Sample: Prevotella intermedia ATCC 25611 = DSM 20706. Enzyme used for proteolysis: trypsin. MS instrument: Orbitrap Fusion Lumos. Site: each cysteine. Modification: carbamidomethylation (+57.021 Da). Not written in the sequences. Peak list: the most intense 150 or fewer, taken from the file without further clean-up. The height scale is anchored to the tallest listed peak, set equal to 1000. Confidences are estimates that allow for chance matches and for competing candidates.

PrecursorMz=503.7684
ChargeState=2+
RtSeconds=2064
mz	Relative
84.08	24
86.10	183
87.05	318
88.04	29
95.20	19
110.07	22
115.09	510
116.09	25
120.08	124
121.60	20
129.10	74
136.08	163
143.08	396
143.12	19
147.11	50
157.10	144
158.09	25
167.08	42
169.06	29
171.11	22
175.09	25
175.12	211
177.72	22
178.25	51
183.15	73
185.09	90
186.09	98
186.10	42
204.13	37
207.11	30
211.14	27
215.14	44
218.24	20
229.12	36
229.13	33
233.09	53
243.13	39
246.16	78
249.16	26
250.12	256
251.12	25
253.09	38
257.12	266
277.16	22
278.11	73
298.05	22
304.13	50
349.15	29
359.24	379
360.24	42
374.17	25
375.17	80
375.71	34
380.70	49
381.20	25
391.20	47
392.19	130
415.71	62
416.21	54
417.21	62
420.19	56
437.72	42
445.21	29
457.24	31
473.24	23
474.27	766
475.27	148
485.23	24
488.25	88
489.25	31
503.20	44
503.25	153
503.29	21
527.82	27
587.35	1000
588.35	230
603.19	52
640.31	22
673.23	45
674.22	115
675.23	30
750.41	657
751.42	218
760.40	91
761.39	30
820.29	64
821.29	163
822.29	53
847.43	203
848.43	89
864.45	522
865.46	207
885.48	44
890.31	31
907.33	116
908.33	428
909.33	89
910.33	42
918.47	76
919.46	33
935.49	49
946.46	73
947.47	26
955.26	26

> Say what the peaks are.
* 175.12 = y1 +R
* 246.16 = y2 +A
* 359.24 = y3 +L
* 474.27 = y4 +D
* 587.35 = y5 +L
* 750.41 = y6 +Y
* 375.71 = y6^2
* 864.45 = y7 +N
* 935.49 = y8 +A
* 143.08 = b2 +AA
* 257.12 = b3 +N
* 420.19 = b4 +Y
* 158.09 = y1-17
* 457.24 = y4-17
* 847.43 = y7-17
* 918.47 = y8-17
* 115.09 = a2
* 229.13 = a3
* 392.19 = a4
* 186.09 = internal-AN
* 229.12 = internal-LD
* 249.16 = internal-YL-28
* 250.12 = internal-NY-28
* 277.16 = internal-YL
* 278.11 = internal-NY
* 349.15 = internal-ANY
* 391.20 = internal-NYL
* 86.10 = L/I immonium
* 87.05 = N immonium
* 88.04 = D immonium
* 136.08 = Y immonium
* 116.09 = a2 13C
* 251.12 = internal-NY-28 13C
* 360.24 = y3 13C
* 475.27 = y4 13C
* 588.35 = y5 13C
* 751.42 = y6 13C
* 848.43 = y7-17 13C
* 865.46 = y7 13C
* 919.46 = y8-17 13C

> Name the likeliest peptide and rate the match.
AANYLDLAR [0.99]

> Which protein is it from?
RagB/SusD family nutrient uptake outer membrane protein (D2S45_09355, A0A3R8G6N7), residues 155 to 163; the same sequence is also encoded elsewhere (other genes: 4).

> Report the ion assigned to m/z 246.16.
The peak at m/z 246.16 is the ion y2, which here means the last 2 residues (AR), charge 1+.

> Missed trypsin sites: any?
There are none.